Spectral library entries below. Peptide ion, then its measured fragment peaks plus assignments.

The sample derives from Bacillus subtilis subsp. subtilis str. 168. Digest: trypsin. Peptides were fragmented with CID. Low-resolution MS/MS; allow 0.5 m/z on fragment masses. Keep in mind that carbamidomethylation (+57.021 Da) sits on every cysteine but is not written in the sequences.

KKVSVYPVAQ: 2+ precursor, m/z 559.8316
201.1 43 y2-NH3
218.1 127 y2
219.1 21
225.2 24
242.1 92
257.1 23 b2
268.1 25
356.3 36 b3
414.2 366 y4
415.2 70
437.4 27
442.4 23
443.5 29
451.2 46
471.3 25
473.3 35
478.2 39
487.0 190 b9^2 or y9-H2O^2
491.5 70
492.3 26
495.5 28
500.5 69
502.6 31
509.5 21
518.2 28
519.3 27
524.2 58
530.5 26
531.7 29
536.7 37
541.2 124
542.2 465 b5
543.4 71 b5 M+1
547.7 41
550.1 999
551.0 491
551.9 81
577.3 306 y5
578.3 64 y5 M+1
599.4 35
600.4 22
646.2 22
647.3 27
705.5 463 b6
706.5 146 b6 M+1
717.4 22
722.2 36
763.5 27 y7
774.5 42 a7
775.5 49
776.5 37
802.6 25 b7
858.5 22
862.5 34 y8
875.5 192
876.5 267
877.6 53
899.6 21
900.9 22
901.6 333 b8
902.6 146 b8 M+1
972.6 432 b9
973.6 245 b9 M+1
990.6 53 y9
Posterior probability: 99%